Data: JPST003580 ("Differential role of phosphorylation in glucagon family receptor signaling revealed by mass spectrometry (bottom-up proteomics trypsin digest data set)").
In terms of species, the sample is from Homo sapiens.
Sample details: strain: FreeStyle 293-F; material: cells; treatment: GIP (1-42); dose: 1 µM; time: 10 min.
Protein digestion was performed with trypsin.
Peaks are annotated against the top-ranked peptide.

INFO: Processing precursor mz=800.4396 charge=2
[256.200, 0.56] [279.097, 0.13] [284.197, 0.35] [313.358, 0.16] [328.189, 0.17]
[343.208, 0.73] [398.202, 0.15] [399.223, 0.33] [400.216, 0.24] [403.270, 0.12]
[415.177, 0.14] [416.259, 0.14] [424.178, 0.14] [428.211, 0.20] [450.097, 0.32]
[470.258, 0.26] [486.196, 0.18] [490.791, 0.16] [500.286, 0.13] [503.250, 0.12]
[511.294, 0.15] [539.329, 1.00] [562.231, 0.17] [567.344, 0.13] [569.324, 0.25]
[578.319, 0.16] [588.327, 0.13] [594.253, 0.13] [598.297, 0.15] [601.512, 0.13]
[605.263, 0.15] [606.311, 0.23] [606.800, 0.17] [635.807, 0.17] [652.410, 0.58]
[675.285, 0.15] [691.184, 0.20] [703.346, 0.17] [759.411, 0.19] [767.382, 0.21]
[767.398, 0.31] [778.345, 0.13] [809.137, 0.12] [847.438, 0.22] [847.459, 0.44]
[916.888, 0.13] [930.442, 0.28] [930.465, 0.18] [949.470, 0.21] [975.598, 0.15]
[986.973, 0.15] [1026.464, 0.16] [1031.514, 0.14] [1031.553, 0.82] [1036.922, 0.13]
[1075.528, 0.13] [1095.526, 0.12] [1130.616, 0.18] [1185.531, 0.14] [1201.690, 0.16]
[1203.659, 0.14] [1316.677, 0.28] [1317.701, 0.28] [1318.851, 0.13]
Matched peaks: a(2) 256.200, b(2) 284.197, y(3) 343.208, b(3) 399.223, b(4) 470.258, y(5) 539.329, b(5) 569.324, y(6) 652.410, b(7)-H2O 767.398, b(8)-H2O 930.465, y(9) 1031.553, y(10) 1130.616, y(12) 1316.677
Putative peptide: [Carbamidomethyl]-LLDAVDTYIPVPAR
Match confidence: leaning
Next best: none close